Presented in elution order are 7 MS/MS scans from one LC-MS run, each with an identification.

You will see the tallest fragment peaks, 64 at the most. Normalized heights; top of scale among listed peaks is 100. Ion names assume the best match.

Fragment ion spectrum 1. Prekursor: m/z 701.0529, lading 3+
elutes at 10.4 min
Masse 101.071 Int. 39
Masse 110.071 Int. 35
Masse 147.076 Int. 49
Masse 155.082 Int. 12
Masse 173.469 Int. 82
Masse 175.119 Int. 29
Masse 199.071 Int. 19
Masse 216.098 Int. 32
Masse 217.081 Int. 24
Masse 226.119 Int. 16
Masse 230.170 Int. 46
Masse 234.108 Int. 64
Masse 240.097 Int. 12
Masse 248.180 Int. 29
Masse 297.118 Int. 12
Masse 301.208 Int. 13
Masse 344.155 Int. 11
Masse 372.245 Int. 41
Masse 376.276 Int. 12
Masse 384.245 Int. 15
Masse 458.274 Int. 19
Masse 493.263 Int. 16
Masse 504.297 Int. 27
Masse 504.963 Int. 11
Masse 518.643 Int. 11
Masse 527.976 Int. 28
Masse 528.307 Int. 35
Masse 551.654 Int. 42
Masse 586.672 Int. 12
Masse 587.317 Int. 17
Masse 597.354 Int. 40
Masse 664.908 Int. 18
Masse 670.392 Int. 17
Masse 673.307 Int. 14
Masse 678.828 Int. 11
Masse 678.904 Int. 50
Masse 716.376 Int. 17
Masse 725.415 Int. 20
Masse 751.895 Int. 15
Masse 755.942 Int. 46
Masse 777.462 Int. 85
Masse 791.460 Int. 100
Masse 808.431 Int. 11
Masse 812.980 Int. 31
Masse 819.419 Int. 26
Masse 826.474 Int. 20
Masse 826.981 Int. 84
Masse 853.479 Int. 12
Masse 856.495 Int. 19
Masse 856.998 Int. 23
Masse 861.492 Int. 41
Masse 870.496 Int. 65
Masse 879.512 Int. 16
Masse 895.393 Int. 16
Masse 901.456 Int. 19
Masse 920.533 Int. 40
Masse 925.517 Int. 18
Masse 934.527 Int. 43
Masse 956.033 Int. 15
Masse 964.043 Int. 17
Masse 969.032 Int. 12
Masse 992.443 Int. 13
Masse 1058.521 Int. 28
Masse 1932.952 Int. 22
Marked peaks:
  147.08 y1 +Q
  234.11 y2 +S
  678.90 b8^2
  755.94 b10^2 +PG
  791.46 b11^2 +A
  826.98 b12^2 +A
  870.50 b13^2 +S
  934.53 b14^2 +Q
  216.10 y2-H2O
  217.08 y2-NH3
  344.16 y3-H2O
  670.39 b8-NH3^2
  861.49 b13-H2O^2
  925.52 b14-H2O^2
  969.03 b15-H2O^2
  226.12 int PGA
  101.07 Imm-Q
  230.17 cleaved tag
Suggested sequence: (tmt)-K(tmt)QARPTSEPGAASQSQ (fairly high, 90%)

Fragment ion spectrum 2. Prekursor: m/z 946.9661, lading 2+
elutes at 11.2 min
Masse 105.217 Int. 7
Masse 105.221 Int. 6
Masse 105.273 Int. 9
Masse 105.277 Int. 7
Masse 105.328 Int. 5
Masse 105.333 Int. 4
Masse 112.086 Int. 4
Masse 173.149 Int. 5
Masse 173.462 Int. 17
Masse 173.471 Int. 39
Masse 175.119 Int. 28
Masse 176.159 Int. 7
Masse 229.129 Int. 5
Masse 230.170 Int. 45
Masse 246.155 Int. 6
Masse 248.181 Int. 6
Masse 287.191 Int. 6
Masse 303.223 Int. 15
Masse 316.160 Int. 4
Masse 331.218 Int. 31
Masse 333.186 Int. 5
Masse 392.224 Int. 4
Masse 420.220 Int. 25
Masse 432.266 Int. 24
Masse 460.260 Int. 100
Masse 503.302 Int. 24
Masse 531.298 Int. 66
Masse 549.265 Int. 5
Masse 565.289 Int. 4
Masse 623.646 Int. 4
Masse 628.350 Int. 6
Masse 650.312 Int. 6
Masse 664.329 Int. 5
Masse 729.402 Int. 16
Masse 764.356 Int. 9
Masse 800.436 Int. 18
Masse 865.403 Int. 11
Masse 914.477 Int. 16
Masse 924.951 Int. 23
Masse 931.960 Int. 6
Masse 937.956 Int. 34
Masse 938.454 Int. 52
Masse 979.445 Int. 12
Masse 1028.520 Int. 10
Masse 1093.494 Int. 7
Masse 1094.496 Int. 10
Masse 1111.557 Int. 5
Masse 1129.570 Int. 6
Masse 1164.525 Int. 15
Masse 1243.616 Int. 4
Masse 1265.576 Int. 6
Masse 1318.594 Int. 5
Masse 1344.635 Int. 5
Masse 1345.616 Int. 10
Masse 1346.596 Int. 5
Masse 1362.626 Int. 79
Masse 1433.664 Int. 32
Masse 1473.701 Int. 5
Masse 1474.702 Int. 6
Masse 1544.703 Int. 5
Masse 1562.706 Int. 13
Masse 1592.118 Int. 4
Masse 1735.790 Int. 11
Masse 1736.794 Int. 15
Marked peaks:
  175.12 y1 +R
  246.16 y2 +A
  333.19 y3 +S
  420.22 y4 +S
  549.27 y5 +E
  650.31 y6 +T
  764.36 y7 +N
  865.40 y8 +T
  979.45 y9 +N
  1093.49 y10 +N
  1164.53 y11 +A
  1265.58 y12 +T
  1362.63 y13 +P
  1433.66 y14 +A
  1562.71 y15 +E
  331.22 b1 +(tmt)-T
  460.26 b2 +E
  531.30 b3 +A
  628.35 b4 +P
  729.40 b5 +T
  800.44 b6 +A
  914.48 b7 +N
  1028.52 b8 +N
  1129.57 b9 +T
  1243.62 b10 +N
  1473.70 b12 +TE
  229.13 y2-NH3
  316.16 y3-NH3
  1544.70 y15-H2O
  1111.56 b9-H2O
  303.22 a1
  432.27 a2
  503.30 a3
  937.96 prec-H2O^2
  938.45 prec-NH3^2
  112.09 Imm-R-NH3
  230.17 cleaved tag
  1474.70 b12+i
Suggested sequence: (tmt)-TEAPTANNTNTESSAR (high, 99%)

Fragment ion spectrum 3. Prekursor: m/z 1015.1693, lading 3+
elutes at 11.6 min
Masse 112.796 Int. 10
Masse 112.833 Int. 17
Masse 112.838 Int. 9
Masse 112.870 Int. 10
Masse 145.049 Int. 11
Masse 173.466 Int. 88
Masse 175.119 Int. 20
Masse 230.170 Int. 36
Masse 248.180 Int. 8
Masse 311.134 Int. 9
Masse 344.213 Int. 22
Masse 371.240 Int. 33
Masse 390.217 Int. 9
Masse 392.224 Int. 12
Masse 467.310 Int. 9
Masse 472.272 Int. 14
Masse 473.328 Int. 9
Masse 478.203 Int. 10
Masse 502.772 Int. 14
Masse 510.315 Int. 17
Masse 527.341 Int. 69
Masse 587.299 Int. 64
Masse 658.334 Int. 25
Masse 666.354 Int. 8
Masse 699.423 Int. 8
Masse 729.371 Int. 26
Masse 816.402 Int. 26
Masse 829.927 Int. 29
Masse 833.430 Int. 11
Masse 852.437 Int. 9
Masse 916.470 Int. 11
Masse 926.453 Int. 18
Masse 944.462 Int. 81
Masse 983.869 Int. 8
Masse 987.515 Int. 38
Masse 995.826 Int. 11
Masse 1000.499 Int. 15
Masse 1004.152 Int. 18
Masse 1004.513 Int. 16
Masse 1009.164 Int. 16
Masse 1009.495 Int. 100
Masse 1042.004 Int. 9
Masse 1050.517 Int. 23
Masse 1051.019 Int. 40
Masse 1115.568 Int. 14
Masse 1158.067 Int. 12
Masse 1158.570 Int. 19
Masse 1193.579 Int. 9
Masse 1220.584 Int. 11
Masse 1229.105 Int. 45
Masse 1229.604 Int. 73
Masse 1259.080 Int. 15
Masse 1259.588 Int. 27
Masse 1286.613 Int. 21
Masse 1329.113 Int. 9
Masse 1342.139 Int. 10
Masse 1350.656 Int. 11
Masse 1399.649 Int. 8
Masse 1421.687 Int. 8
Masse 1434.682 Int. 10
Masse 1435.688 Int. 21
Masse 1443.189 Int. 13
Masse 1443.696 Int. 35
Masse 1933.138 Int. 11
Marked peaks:
  175.12 y1 +R
  371.24 y3 +PV
  527.34 y4 +R
  390.22 y6^2 +HD
  502.77 y8^2 +PQ
  666.35 y11^2 +AQQ
  829.93 y14^2 +AQQ
  1050.52 y18^2
  1158.07 y20^2 +SQ
  1193.58 y21^2 +A
  1229.11 y22^2 +A
  1286.61 y23^2 +D
  1350.66 y24^2 +Q
  344.21 b1 +(tmt)-N
  472.27 b2 +Q
  587.30 b3 +D
  658.33 b4 +A
  729.37 b5 +A
  816.40 b6 +S
  944.46 b7 +Q
  1259.08 b21^2
  510.32 y4-NH3
  987.52 y8-NH3
  1115.57 y9-NH3
  1042.00 y18-NH3^2
  1220.58 y22-NH3^2
  1342.14 y24-NH3^2
  926.45 b7-H2O
  916.47 a7
  1009.16 prec-H2O^3
  1009.50 prec-NH3^3
  478.20 int PQHD
  230.17 cleaved tag
  1051.02 y18^2+i
  1158.57 y20^2+i
  1229.60 y22^2+i
  1259.59 b21^2+i
Suggested sequence: (tmt)-NQDAASQPSQEAQQAQQPQHDRPVR (high, 99%)

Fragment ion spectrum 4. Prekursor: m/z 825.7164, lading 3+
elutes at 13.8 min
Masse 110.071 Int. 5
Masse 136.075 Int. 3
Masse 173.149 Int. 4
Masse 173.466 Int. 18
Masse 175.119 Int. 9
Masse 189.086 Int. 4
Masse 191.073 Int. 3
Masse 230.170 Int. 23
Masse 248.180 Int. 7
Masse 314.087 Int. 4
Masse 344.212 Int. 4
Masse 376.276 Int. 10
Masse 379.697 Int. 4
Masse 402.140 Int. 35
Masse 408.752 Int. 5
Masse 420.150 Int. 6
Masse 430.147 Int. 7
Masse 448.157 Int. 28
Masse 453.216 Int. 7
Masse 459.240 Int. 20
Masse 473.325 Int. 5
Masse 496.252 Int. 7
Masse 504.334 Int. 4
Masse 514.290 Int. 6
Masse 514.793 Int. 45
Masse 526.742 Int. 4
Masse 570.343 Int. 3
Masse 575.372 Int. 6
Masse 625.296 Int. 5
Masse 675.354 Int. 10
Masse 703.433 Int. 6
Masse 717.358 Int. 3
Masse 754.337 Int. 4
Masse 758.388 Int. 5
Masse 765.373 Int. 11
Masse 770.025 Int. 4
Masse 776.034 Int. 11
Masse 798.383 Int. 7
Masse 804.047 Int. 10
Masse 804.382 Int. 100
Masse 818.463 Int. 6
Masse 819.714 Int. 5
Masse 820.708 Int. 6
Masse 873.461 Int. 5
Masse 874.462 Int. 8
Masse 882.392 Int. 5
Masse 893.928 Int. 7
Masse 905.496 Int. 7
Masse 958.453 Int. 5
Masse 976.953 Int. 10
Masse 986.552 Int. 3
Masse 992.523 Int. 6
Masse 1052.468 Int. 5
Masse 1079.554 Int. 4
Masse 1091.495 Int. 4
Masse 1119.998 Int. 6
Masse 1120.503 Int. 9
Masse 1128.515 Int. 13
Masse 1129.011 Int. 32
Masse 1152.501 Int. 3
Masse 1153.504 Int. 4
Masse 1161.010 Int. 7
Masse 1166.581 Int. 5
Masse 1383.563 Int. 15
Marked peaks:
  175.12 y1 +R
  496.25 y4 +YGT
  625.30 y5 +E
  754.34 y6 +E
  882.39 y7 +Q
  344.21 b1 +(tmt)-N
  459.24 b2 +D
  408.75 b3^2 +K(tmt)
  514.79 b5^2 +PD
  717.36 b10^2
  1383.56 y13-CH4SO
  804.38 prec-CH4SO^3
  819.71 prec-H2O^3
  136.08 Imm-Y
  230.17 cleaved tag
Suggested sequence: (tmt)-NDK(tmt)PDGSGGM(ox)C(cam)QEEYGTR (high, 99%)

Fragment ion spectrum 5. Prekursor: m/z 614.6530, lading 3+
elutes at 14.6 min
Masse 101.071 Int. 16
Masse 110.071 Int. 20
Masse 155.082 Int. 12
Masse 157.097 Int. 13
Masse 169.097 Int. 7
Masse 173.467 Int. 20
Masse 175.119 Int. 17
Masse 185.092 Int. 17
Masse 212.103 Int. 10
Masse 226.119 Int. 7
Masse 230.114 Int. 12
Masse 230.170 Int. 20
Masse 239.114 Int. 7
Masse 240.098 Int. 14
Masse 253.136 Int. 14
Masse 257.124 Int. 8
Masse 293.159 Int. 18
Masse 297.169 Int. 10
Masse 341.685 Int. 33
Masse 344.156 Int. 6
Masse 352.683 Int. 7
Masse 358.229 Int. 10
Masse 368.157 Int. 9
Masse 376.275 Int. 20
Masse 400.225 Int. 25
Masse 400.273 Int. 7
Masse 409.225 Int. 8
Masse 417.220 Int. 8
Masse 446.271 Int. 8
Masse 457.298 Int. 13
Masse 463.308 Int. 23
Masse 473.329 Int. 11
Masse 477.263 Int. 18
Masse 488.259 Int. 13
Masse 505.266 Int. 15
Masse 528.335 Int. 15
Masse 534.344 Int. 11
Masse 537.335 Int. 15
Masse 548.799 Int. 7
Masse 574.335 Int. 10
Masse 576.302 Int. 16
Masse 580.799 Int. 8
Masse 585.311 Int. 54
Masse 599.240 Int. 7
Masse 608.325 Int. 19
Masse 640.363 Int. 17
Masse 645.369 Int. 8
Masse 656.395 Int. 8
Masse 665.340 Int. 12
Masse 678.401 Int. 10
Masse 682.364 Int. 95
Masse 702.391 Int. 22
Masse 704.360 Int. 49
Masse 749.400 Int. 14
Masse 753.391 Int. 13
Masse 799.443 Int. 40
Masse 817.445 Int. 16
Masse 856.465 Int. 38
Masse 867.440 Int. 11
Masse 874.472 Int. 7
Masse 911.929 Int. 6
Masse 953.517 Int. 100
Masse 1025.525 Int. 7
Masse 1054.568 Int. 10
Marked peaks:
  175.12 y1 +R
  417.22 y4 +AGN
  488.26 y5 +A
  585.31 y6 +P
  293.16 y6^2
  682.36 y7 +P
  341.69 y7^2
  867.44 y9 +NA
  358.23 b1 +(tmt)-Q
  505.27 b2 +M(ox)
  576.30 b3 +A
  704.36 b4 +Q
  817.45 b5 +L
  874.47 b6 +G
  665.34 y7-NH3
  640.36 b4-CH4SO
  169.10 int AP
  344.16 int GTNA
  101.07 Imm-Q
  230.17 cleaved tag
Suggested sequence: (tmt)-QM(ox)AQLGTNAPPAAGNR (high, 99%)

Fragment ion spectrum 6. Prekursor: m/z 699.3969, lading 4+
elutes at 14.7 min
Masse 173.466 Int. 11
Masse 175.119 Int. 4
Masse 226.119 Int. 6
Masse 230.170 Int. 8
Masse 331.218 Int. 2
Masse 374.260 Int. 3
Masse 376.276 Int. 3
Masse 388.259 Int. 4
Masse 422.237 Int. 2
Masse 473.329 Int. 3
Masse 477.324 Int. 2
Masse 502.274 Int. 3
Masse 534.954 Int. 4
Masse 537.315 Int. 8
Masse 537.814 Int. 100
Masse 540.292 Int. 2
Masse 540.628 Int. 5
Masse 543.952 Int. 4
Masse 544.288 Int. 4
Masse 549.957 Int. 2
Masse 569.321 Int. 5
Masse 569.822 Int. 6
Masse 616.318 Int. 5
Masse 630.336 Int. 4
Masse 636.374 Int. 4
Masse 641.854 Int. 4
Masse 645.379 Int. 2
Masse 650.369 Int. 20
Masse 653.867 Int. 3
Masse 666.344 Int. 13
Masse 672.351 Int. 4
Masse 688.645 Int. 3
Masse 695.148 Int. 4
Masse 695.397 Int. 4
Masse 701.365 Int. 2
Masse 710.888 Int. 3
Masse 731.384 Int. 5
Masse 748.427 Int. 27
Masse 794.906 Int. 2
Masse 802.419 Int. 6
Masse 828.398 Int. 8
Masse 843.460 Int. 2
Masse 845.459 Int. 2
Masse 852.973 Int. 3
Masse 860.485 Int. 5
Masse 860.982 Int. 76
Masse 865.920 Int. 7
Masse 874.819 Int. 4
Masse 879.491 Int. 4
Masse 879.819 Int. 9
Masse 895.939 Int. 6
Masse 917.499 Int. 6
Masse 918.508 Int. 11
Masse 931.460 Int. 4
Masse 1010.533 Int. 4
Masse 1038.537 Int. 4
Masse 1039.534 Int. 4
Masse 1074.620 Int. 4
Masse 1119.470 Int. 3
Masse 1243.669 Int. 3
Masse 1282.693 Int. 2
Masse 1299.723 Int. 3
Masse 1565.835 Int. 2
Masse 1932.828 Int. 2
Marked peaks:
  376.28 y1 +K(tmt)
  477.32 y2 +T
  918.51 y6
  1010.53 y16^2
  331.22 b1 +(tmt)-T
  388.26 b3^2 +SK(tmt)
  1074.62 b6 +PSD
  537.81 b6^2
  1299.72 b8 +PQ
  650.37 b8^2
  748.43 b10^2 +PV
  860.98 b12^2 +PQ
  1282.69 b8-NH3
  641.85 b8-NH3^2
  695.15 prec-NH3^4
  226.12 int PQ
  422.24 int PQPV
  230.17 cleaved tag
  695.40 prec-NH3^4+i
Suggested sequence: (tmt)-TSK(tmt)PSDPQPVPQRPNTETK(tmt) (high, 99%)

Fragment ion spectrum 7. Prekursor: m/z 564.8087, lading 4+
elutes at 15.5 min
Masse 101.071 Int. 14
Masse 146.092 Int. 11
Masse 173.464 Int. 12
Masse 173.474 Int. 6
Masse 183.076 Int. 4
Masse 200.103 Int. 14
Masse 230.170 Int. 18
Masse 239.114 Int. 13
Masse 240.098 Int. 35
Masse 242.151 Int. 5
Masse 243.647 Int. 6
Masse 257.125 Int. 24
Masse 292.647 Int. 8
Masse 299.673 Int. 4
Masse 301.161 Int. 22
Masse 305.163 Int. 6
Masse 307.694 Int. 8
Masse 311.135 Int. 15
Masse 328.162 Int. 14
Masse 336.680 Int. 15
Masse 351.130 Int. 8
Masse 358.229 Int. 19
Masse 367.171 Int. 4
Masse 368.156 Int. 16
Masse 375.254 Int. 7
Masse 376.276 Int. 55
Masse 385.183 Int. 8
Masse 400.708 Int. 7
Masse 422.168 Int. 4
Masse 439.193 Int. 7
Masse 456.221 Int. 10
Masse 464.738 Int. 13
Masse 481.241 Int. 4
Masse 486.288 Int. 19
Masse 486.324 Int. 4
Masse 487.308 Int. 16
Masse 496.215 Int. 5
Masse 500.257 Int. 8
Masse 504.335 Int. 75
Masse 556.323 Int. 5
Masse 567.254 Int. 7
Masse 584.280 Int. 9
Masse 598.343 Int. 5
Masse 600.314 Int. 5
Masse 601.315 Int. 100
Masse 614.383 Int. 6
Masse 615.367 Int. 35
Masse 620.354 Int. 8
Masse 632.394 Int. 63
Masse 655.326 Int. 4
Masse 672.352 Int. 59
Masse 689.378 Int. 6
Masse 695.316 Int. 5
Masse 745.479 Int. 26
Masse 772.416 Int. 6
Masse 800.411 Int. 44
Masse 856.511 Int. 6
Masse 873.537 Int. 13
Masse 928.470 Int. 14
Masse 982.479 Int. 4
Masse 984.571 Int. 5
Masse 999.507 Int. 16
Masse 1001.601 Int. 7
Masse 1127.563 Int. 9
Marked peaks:
  376.28 y1 +K(tmt)
  504.34 y2 +Q
  632.39 y3 +Q
  745.48 y4 +L
  873.54 y5 +Q
  1001.60 y6 +Q
  358.23 b1 +(tmt)-Q
  486.29 b2 +Q
  601.32 b3 +D
  672.35 b4 +A
  800.41 b5 +Q
  928.47 b6 +Q
  999.51 b7 +A
  1127.56 b8 +Q
  486.32 y2-H2O
  487.31 y2-NH3
  614.38 y3-H2O
  615.37 y3-NH3
  856.51 y5-NH3
  984.57 y6-NH3
  655.33 b4-NH3
  982.48 b7-NH3
  772.42 a5
  200.10 int AQ
  242.15 int QL
  257.13 int QQ
  328.16 int AQQ
  385.18 int QQQ
  456.22 int QQAQ
  101.07 Imm-Q
  230.17 cleaved tag
Suggested sequence: (tmt)-QQDAQQAQQQQLQQK(tmt) (high, 99%)

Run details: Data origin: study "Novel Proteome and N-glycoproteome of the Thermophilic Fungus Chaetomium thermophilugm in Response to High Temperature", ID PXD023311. Species of origin: Thermochaetoides thermophila. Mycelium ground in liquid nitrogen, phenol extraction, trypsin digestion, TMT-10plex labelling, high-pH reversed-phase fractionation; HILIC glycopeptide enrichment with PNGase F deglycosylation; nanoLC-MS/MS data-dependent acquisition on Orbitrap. Sample details: strain: CGMCC 3.17990; material: mycelium; medium: CCM medium; time: 3 days growth; temperature: 30, 50 and 55 °C mixed in one TMT set; fraction: 1. Digestion of the proteins employed trypsin. The measurements used Q Exactive Plus as the mass spectrometer and HCD for fragmentation.